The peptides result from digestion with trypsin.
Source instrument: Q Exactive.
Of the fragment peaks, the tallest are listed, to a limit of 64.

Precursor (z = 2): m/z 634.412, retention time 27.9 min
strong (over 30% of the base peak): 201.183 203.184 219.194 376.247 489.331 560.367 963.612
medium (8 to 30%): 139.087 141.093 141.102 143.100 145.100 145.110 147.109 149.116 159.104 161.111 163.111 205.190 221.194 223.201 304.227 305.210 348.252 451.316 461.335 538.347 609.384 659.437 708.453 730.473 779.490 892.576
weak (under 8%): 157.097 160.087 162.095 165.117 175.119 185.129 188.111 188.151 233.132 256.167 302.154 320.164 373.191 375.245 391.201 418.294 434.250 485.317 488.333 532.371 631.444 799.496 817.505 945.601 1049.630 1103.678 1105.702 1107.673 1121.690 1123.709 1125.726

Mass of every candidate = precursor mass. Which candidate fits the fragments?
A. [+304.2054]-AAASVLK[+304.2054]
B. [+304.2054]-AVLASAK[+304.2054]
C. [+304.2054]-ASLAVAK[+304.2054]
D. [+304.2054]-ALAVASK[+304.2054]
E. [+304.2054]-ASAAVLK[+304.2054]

It is D, [+304.2054]-ALAVASK[+304.2054].

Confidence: 99%
Annotated peaks: b1 (376.247); b3 (560.367); b2 (489.331); b4 (659.437); y3 (609.384); y2 (538.347); y1 (451.316); y5 (779.490); intact tag (305.210); y6 (892.576); b5 (730.473); y4 (708.453); a2 (461.335); a1 (348.252); a3 (532.371); a4 (631.444); b6-H2O (799.496); b6 (817.505); internal LA (185.129)